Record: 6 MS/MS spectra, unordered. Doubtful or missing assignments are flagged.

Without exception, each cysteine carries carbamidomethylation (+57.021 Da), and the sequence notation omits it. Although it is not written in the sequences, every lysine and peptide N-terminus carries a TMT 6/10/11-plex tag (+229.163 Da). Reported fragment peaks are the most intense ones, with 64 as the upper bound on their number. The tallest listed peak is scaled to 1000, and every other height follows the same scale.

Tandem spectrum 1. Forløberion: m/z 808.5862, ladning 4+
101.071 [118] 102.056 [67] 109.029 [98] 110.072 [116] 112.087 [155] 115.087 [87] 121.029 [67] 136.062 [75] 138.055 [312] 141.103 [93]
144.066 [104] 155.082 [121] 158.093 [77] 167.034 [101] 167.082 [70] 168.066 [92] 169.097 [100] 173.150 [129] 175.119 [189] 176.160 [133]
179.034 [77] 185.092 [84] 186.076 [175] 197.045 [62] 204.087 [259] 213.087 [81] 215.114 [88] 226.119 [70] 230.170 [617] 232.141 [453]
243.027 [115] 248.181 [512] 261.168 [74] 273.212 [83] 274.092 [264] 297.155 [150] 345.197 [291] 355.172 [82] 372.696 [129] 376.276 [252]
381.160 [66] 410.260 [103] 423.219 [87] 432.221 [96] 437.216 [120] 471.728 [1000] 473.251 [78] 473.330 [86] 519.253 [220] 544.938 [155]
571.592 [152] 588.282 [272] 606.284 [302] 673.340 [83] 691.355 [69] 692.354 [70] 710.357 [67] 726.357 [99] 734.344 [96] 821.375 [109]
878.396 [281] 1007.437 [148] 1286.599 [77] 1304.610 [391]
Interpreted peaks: no assignments
Leading candidate: no reliable match

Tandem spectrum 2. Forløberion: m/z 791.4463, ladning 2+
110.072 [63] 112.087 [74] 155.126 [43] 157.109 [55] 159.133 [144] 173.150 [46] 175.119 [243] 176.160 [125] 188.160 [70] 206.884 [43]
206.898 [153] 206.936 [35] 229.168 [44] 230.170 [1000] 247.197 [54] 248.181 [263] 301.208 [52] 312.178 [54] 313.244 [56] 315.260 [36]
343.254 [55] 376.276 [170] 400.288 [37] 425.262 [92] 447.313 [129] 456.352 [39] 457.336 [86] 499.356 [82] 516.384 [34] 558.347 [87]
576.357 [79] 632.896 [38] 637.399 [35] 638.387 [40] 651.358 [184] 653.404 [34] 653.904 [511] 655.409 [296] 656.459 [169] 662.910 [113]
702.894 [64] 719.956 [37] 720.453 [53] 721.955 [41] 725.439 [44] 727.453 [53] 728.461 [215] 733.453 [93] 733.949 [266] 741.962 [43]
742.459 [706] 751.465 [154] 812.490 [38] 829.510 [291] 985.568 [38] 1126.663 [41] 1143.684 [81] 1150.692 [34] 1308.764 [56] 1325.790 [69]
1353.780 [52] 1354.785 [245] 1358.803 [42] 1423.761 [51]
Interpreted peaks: 376.276 is y1, 447.313 is y2, 576.357 is y3, 829.510 is y5, 343.254 is b1, 499.356 is b2, 558.347 is y3-H2O, 812.490 is y5-NH3, 985.568 is y7-H3PO4, 655.409 is b4-H3PO4, 315.260 is a1, 742.459 is prec-H3PO4 2+, 112.087 is immonium R-NH3, 230.170 is cleaved tag
Leading candidate: IRSS(ph)PREAK, 0.90 / IRS(ph)SPREAK, 0.10
Localization is not certain.
Source protein: Nuclear ubiquitous casein and cyclin-dependent kinase substrate 1 (NUCKS1, Q9H1E3)

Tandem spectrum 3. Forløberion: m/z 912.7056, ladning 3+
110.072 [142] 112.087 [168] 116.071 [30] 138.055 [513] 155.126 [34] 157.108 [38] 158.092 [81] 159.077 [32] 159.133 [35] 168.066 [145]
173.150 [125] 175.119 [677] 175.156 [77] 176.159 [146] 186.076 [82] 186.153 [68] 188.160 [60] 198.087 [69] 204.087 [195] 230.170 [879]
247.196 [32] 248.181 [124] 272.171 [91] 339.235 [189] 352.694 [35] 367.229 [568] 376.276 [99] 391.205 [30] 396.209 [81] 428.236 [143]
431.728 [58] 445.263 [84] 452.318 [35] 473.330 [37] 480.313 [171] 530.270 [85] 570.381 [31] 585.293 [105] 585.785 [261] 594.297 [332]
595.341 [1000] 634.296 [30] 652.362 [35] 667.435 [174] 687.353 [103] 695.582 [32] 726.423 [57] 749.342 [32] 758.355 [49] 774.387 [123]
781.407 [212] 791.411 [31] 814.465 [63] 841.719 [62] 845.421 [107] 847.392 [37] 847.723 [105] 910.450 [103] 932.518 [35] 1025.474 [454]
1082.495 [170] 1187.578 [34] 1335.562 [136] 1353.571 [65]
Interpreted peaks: 175.119 is y1, 445.263 is y4, 352.694 is y7 2+, 791.411 is y8, 396.209 is y8 2+, 431.728 is y9 2+, 367.229 is b1, 480.313 is b2, 595.341 is b3, 652.362 is b4, 781.407 is b5, 391.205 is b5 2+, 910.450 is b6, 1025.474 is b7, 1082.495 is b8, 157.108 is y1-H2O, 158.092 is y1-NH3, 428.236 is y4-NH3, 687.353 is y7-NH3, 774.387 is y8-NH3, 845.421 is y9-NH3, 530.270 is y11-H3PO4 2+, 1187.578 is y12-H3PO4, 594.297 is y12-H3PO4 2+, 1353.571 is b11-H3PO4, 339.235 is a1, 452.318 is a2, 159.077 is internal AS, 110.072 is immonium H, 112.087 is immonium R-NH3, 230.170 is cleaved tag
Leading candidate: HLDGEEDGSS(ph)DQS(ph)QASGTTGGRR, 0.50 / HLDGEEDGS(ph)SDQS(ph)QASGTTGGRR, 0.45
Localization is not certain.
Source protein: Melanoma-associated antigen D2 (MAGED2, Q9UNF1)

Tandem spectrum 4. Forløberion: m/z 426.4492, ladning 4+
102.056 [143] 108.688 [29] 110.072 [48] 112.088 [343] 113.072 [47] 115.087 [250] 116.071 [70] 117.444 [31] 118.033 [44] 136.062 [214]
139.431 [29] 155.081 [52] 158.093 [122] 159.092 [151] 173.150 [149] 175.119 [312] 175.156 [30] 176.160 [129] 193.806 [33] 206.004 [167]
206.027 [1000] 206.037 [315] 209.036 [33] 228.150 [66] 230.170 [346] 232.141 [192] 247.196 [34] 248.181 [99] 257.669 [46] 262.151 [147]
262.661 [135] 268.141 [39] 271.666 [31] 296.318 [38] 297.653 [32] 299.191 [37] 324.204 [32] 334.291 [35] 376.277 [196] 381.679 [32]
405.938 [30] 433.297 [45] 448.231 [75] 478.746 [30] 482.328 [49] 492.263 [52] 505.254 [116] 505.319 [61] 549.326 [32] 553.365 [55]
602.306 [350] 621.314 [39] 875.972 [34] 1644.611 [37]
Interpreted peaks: no assignments
Leading candidate: not identified

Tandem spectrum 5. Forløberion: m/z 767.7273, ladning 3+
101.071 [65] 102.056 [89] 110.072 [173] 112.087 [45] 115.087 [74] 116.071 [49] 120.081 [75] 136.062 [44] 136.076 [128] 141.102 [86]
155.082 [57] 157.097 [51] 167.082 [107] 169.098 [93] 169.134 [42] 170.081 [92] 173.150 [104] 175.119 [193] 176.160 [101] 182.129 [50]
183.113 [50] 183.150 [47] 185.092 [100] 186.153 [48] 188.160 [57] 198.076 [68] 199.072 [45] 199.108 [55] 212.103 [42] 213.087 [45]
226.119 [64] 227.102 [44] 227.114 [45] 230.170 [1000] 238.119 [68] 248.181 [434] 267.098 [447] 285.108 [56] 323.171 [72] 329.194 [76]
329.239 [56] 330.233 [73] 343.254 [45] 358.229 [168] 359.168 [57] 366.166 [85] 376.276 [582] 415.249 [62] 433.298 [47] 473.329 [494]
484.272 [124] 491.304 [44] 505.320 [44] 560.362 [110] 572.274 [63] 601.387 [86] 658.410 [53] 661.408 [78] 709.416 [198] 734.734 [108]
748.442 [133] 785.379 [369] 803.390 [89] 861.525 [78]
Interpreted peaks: no assignments
Leading candidate: no reliable match

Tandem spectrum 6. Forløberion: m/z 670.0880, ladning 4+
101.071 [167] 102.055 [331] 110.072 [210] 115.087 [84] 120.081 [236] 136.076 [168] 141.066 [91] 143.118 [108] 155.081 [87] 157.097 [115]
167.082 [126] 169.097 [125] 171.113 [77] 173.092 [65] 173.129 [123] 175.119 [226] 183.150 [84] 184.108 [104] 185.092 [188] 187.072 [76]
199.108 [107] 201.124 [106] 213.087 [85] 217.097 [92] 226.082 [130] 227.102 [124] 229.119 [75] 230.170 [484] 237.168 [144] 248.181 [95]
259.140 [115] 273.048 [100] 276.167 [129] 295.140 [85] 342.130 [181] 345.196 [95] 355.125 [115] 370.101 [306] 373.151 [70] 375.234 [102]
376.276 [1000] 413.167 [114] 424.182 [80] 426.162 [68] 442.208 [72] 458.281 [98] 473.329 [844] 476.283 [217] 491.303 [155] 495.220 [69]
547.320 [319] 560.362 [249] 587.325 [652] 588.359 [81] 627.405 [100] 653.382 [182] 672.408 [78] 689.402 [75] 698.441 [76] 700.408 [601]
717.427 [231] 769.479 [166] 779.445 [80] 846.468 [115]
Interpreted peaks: no assignments
Leading candidate: unassigned

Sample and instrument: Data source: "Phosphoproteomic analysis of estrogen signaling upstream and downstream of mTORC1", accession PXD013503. Origin (species): Homo sapiens. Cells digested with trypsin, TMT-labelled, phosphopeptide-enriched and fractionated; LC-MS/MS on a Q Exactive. Measurements were performed with Q Exactive as the instrument.